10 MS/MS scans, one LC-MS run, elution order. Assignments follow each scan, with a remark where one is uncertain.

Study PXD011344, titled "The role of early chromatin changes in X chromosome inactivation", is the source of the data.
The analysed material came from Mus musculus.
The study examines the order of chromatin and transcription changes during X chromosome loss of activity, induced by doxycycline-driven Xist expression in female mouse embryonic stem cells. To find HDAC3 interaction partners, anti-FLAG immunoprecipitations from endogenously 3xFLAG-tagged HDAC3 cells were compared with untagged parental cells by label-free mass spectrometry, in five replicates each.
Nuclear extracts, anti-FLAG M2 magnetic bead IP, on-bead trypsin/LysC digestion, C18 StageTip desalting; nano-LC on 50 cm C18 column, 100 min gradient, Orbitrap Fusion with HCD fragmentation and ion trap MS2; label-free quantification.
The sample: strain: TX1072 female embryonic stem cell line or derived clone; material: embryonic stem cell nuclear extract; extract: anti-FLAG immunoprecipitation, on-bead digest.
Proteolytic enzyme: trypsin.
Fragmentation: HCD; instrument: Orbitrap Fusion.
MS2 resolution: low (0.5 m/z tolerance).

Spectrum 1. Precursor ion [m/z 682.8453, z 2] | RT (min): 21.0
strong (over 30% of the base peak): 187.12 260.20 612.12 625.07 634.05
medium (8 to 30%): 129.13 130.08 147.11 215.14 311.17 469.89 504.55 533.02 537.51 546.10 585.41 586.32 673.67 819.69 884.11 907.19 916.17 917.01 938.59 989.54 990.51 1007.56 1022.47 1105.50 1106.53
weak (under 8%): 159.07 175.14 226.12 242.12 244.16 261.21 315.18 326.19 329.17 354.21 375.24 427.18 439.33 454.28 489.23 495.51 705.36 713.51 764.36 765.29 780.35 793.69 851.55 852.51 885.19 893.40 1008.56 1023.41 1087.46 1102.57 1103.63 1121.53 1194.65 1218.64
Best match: AST[Phospho]SPQKPLDLK (prob. 70%); else AS[Phospho]TSPQKPLDLK (prob. 15%); else ASTS[Phospho]PQKPLDLK (prob. 5%)
Taxon: Mus musculus
Ions assigned, taking the likeliest candidate: [(260.20, "y2"), (634.05, "precursor-H3PO4^2"), (585.41, "y5"), (129.13, "y1-H2O"), (1105.50, "b10"), (673.67, "precursor-H2O^2"), (147.11, "y1"), (938.59, "y8"), (504.55, "b10-H3PO4^2 or y9-H2O^2"), (990.51, "b9"), (1106.53, "b10 13C"), (469.89, "y8^2"), (586.32, "y5 13C"), (1007.56, "b10-H3PO4 or y9-H2O"), (375.24, "y3"), (242.12, "b3-H3PO4"), (780.35, "b7"), (159.07, "b2"), (713.51, "y6"), (427.18, "b4"), (1218.64, "b11"), (329.17, "b4-H3PO4"), (1087.46, "b10-H2O")]

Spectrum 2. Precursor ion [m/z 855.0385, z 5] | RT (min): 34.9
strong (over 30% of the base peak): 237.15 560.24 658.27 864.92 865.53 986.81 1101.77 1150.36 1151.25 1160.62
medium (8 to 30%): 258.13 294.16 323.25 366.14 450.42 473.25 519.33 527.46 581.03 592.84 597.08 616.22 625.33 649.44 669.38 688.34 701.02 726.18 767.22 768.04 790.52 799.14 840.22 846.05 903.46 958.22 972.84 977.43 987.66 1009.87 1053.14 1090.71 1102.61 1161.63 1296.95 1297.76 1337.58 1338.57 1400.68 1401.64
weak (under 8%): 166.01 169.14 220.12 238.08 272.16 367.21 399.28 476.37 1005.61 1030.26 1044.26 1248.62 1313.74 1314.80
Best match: VHEPPREDTVPPKPVPPVPPPTQHLQPEGDVSQQSGGSPR via the M+1 peak (prob. 80%)
Ions assigned: [(1150.36, "y22^2"), (986.81, "b18^2"), (864.92, "y25^3"), (560.24, "y6 or b5"), (1160.62, "b10"), (1101.77, "y21^2"), (237.15, "b2"), (767.22, "y22^3"), (1161.63, "b10 13C"), (840.22, "b15^2"), (366.14, "b3"), (581.03, "b10^2"), (790.52, "b14^2"), (903.46, "y9"), (1400.68, "y14"), (1053.14, "y20^2"), (701.02, "y14^2"), (1401.64, "y14 13C"), (688.34, "y7"), (1337.58, "b12-NH3"), (972.84, "y28^3"), (1338.57, "b12-NH3 13C"), (473.25, "y5"), (220.12, "b2-NH3"), (272.16, "y2"), (399.28, "y4-NH3"), (367.21, "b3 13C")]

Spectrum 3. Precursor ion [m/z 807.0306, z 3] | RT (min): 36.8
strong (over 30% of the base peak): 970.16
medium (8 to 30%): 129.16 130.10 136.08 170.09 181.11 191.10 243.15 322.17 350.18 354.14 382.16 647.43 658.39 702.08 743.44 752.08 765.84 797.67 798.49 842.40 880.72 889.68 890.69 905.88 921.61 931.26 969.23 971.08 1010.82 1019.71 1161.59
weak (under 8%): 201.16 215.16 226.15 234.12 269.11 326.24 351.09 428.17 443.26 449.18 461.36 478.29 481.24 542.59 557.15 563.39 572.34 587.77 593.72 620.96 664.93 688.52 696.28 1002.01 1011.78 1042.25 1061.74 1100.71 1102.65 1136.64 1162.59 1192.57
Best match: YW[Dioxidation]VPVEYEEEEKTEDKEGK (prob. 40%)
Ions assigned: [(970.16, "y16^2"), (136.08, "imm. Y"), (1019.71, "y17^2"), (382.16, "b2"), (130.10, "y1-NH3"), (129.16, "y1-H2O"), (798.49, "b12-H2O^2 or y13-H2O^2"), (921.61, "y15^2"), (743.44, "b11^2"), (354.14, "a2"), (461.36, "y4"), (481.24, "b3"), (1192.57, "y10"), (587.77, "y10-H2O^2"), (443.26, "y4-H2O")]

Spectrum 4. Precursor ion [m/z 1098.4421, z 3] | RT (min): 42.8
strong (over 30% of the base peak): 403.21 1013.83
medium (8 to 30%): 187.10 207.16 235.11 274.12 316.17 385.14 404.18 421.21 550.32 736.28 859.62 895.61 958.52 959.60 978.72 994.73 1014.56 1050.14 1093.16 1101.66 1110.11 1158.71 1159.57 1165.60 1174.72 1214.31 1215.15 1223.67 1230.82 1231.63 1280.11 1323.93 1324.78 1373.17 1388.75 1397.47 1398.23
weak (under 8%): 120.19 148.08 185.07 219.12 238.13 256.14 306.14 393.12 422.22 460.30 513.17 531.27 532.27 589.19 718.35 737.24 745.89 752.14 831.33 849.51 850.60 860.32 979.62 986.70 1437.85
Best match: WECPWHRCDECGSVAVSFCEFCPHSFCK via the M+1 peak (prob. 40%)
Ions assigned: [(316.17, "b2"), (718.35, "y6"), (120.19, "imm. F"), (1437.85, "y25^2")]

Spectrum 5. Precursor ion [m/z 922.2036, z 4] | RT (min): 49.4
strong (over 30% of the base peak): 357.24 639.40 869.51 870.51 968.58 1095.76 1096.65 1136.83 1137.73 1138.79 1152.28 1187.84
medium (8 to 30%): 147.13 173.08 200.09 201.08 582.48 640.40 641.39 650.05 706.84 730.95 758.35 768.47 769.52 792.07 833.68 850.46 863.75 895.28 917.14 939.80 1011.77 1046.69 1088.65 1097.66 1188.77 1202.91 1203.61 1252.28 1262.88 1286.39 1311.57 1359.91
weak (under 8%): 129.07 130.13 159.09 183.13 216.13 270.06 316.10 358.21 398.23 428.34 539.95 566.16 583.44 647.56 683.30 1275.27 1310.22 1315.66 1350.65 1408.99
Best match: no reliable match

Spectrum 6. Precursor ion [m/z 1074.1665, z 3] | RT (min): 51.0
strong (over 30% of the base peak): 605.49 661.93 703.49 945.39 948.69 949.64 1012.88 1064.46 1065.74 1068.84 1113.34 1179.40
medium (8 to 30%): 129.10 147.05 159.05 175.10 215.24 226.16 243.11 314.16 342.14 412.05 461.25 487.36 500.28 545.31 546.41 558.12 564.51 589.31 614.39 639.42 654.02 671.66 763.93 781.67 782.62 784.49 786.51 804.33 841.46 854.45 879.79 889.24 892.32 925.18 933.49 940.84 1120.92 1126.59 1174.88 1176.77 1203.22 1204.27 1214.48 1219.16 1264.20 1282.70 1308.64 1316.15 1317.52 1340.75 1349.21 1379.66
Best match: ELAPQKGSVSETIVIDDEEDMETNQGQEK via the M+1 peak (prob. 99%)
Formula: C132H215N35O56S | Share of listed intensity explained: 30% | Taxon: Mus musculus | Residues the ladder does not order: E1-L2, P4-E11, V14-E18, G26-E28
Ions assigned: [(1179.40, "y10"), (1064.46, "y9"), (703.49, "y6"), (804.33, "y7"), (940.84, "y16^2"), (933.49, "y8"), (614.39, "b12^2"), (461.25, "y4"), (129.10, "y1-H2O"), (892.32, "b17^2 or b9-H2O"), (243.11, "b2"), (1126.59, "b11"), (1340.75, "b13"), (639.42, "a6"), (589.31, "y5"), (215.24, "a2"), (1308.64, "y11"), (314.16, "b3"), (1316.15, "b24^2"), (147.05, "y1")]

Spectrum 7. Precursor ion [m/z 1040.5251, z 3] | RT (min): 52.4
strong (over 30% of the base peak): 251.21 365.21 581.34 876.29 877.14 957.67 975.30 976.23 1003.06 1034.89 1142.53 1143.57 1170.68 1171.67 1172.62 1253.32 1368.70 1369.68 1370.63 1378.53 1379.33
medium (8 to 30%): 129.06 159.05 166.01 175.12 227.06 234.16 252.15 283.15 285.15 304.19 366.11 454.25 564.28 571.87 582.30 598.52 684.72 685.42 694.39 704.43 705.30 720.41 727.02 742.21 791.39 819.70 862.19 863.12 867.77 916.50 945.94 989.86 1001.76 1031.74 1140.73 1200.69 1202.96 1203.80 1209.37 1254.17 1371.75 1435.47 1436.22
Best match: IHNPLEHSELPGKQGLPEPEPVWTEER via the M+1 peak (prob. 70%); else IHNPLEHSELPGKQ[Deamidated]GLPEPEPVWTEER (prob. 10%)
Taxon: Mus musculus
Ions assigned, taking the likeliest candidate: [(251.21, "b2"), (1368.70, "y11"), (876.29, "b16^2"), (1170.68, "b10"), (365.21, "b3"), (975.30, "y17^2"), (1142.53, "y9"), (1031.74, "y18^2"), (916.50, "y7"), (819.70, "b15^2"), (791.39, "b14^2"), (175.12, "y1"), (571.87, "y9^2"), (366.11, "b3 13C"), (704.43, "b6"), (304.19, "y2"), (720.41, "y5"), (727.02, "b13^2"), (159.05, "imm. W")]

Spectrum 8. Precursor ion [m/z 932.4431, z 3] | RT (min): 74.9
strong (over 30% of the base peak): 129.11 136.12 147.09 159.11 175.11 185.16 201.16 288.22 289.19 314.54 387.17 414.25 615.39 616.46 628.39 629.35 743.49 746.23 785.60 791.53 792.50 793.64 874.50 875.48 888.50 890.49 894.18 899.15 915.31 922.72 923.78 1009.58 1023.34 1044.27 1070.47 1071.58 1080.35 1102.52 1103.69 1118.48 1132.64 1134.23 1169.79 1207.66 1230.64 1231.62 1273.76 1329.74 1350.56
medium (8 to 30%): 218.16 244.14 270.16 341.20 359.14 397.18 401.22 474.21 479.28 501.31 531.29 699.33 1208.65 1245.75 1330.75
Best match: RSGTSSGLQANSRAGWSDSSQVSSPER via the M+1 peak (prob. 70%); else TKEDQDPRTTTPHQETENERPER via the M+1 peak (prob. 5%)
Ions assigned, taking the likeliest candidate: [(129.11, "a1"), (175.11, "y1"), (874.50, "b9"), (746.23, "b8"), (159.11, "imm. W"), (244.14, "b2"), (401.22, "y3")]

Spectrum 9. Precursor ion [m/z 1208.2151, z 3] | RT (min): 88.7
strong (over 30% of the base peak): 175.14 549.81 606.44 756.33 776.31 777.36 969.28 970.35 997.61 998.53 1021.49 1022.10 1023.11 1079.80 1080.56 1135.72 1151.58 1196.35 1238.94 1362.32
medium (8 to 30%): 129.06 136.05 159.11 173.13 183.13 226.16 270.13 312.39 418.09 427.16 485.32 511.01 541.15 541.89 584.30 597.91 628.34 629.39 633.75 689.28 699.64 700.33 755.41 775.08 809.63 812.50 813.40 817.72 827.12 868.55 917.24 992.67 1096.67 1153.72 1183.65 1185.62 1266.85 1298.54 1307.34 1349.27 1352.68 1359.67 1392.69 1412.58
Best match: GGAVAADGRIEPGDMLLQVNDMNFEN[Deamidated]MSNDDAVR (prob. 65%); else GGAVAADGRIEPGDMLLQVNDMNFENMSN[Deamidated]DDAVR (prob. 5%)
Ions assigned, taking the likeliest candidate: [(997.61, "b11"), (1151.58, "y10 or b13"), (756.33, "b16^2"), (776.31, "y7"), (175.14, "y1"), (699.64, "b15^2"), (689.28, "y6"), (1298.54, "y11"), (812.50, "b17^2"), (427.16, "b6"), (917.24, "b19-H2O^2"), (633.75, "b14^2"), (755.41, "b9"), (173.13, "y3^2"), (868.55, "b10"), (1412.58, "y12")]

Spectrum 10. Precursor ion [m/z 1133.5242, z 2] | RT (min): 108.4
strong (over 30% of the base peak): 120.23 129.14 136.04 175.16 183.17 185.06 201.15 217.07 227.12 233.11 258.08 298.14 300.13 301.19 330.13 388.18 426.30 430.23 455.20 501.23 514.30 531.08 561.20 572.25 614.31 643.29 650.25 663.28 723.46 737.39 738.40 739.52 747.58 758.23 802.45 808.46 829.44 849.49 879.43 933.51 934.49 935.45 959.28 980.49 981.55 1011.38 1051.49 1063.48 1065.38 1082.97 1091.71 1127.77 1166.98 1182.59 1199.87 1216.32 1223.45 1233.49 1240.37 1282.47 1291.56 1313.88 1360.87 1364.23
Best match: KINTEGDVPPSMSGSCAVCVDR via the M+1 peak (prob. 40%)
Ions assigned: [(643.29, "b6"), (175.16, "y1"), (1051.49, "b10"), (758.23, "b7")]